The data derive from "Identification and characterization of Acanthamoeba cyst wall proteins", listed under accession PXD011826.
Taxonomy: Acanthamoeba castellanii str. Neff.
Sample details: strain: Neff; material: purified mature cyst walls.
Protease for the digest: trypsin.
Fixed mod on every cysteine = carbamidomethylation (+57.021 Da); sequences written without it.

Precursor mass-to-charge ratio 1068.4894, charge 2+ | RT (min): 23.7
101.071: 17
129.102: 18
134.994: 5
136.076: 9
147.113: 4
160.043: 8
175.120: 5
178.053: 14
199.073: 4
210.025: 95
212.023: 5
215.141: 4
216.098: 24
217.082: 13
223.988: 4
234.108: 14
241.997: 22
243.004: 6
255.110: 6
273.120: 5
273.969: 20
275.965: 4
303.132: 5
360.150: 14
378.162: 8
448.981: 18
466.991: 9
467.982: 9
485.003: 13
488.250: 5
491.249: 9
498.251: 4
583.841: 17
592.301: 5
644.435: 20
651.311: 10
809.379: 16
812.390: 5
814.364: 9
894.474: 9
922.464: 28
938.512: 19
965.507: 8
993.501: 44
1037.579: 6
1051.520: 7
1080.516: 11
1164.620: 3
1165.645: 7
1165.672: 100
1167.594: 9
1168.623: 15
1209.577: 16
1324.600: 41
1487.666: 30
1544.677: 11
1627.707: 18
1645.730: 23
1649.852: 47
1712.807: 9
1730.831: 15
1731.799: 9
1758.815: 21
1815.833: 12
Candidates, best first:
1. TRETYGTLASEDYGTIGSQS, probability 99%
Elemental formula: C89H138N24O37
Theoretical neutral mass: 2134.9655 Da
Precursor error: -0.6 ppm
Matched intensity: 45%
Bond coverage: 13 of 19
From protein: Transmembrane protein (ACA1_380770, L8GMU6)
What each peak is:
101.071: 17 Imm-Q
129.102: 18 ?
134.994: 5 ?
136.076: 9 Imm-Y
147.113: 4 ?
160.043: 8 ?
175.120: 5 ?
178.053: 14 ?
199.073: 4 ?
210.025: 95 ?
212.023: 5 ?
215.141: 4 internal TL
216.098: 24 y2-H2O
217.082: 13 y2-NH3
223.988: 4 ?
234.108: 14 y2
241.997: 22 ?
243.004: 6 ?
255.110: 6 internal GSQ-H2O
273.120: 5 internal GSQ
273.969: 20 ?
275.965: 4 ?
303.132: 5 y3-H2O
360.150: 14 y4-H2O
378.162: 8 y4
448.981: 18 ?
466.991: 9 ?
467.982: 9 ?
485.003: 13 ?
488.250: 5 b4
491.249: 9 y5
498.251: 4 ?
583.841: 17 ?
592.301: 5 y6
644.435: 20 ?
651.311: 10 b5
809.379: 16 b7
812.390: 5 ?
814.364: 9 b15-H2O 2+
894.474: 9 a8
922.464: 28 b8
938.512: 19 ?
965.507: 8 a9
993.501: 44 b9
1037.579: 6 ?
1051.520: 7 ?
1080.516: 11 ?
1164.620: 3 ?
1165.645: 7 ?
1165.672: 100 ?
1167.594: 9 ?
1168.623: 15 ?
1209.577: 16 b11
1324.600: 41 b12
1487.666: 30 b13
1544.677: 11 b14
1627.707: 18 b15-H2O
1645.730: 23 b15
1649.852: 47 ?
1712.807: 9 ?
1730.831: 15 a16
1731.799: 9 ?
1758.815: 21 b16
1815.833: 12 b17